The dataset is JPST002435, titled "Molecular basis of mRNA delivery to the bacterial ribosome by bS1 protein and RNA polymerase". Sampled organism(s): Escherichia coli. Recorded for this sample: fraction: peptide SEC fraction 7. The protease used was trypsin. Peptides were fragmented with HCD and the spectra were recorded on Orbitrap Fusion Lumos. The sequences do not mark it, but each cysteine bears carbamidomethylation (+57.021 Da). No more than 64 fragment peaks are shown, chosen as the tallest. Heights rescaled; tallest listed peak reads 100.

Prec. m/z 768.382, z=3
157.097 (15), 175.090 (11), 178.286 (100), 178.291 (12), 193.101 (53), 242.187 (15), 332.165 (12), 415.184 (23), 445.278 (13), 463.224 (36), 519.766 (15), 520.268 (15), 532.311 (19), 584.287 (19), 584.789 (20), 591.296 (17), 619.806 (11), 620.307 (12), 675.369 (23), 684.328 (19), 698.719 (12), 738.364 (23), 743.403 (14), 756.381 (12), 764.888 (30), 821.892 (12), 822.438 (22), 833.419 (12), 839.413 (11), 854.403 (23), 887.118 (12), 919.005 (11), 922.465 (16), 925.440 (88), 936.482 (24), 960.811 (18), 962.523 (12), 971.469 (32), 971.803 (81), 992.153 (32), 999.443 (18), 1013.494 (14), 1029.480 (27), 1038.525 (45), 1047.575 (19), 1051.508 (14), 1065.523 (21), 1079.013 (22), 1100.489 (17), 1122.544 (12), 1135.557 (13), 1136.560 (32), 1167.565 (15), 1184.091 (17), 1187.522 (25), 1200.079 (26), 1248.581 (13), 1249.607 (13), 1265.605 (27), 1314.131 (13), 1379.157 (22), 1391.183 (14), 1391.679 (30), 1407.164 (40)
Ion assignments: y5 at 445.278; y6 at 532.311; y7 at 675.369; y8 at 822.438; y9 at 936.482; y10 at 1065.523; y11 at 1136.560; y12 at 1265.605; b8 at 854.403; b9 at 925.440; b9++ at 463.224; b10 at 1038.525; b10++ at 519.766; b11 at 1167.565; b11++ at 584.287; b12++ at 619.806; b13++ at 684.328; b21++ at 1079.013; y2-H2O at 242.187; y12-NH3 at 1248.581; b10++ isotope at 520.268; b11++ isotope at 584.789; b12++ isotope at 620.307
Possible sequences:
  RPPSSDVDAIEAENFE[Methyl]SGGALK - 0.90
PTMs: methylation on E16
Chemical formula: C98H155N27O37
Theoretical neutral mass: 2302.1077 Da
Intensity explained: 38%
Backbone bonds with an ion: 11 of 21
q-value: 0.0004
Protein match: ECF RNA polymerase sigma-E factor (rpoE, P0AGB8)
Position in protein: 92-113
Precursor neutral mass: 2302.124 Da
Order taken from the database: R1-D8, G18-L21